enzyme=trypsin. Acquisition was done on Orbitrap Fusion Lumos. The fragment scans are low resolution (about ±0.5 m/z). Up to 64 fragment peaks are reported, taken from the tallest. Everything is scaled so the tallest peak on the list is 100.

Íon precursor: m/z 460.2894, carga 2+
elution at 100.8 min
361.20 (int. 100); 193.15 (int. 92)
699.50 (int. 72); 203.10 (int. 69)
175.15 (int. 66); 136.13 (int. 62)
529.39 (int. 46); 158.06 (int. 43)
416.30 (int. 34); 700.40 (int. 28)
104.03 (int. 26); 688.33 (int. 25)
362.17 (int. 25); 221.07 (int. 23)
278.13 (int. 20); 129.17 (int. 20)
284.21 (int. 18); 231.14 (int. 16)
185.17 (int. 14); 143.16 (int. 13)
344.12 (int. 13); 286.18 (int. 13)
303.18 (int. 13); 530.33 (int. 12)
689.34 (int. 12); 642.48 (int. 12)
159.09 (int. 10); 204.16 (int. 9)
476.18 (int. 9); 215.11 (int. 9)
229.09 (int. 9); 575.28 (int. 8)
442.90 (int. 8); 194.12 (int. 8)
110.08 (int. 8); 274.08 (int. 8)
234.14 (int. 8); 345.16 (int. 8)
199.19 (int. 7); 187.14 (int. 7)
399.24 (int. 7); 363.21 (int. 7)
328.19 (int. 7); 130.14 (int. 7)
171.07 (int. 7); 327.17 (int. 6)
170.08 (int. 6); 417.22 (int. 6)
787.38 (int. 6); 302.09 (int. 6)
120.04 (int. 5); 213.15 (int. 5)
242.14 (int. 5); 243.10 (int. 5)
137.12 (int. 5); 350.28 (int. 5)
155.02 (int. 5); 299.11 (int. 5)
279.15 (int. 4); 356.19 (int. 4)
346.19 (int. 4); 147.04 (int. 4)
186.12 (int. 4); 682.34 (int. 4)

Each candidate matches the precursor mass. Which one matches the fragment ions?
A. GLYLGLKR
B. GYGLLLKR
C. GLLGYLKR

Answer: B
Count of matched b and y ions: 4 for A, 9 for B and 5 for C.

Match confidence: 99%
Peak assignments:
175.15	y1
303.18	y2
416.30	y3
529.39	y4
642.48	y5
699.50	y6
350.28	y6^2+
221.07	b2
278.13	b3
158.06	y1-NH3
286.18	y2-NH3
399.24	y3-NH3
203.10	b2-H2O
193.15	a2
136.13	immonium Y
417.22	y3 isotope
530.33	y4 isotope
700.40	y6 isotope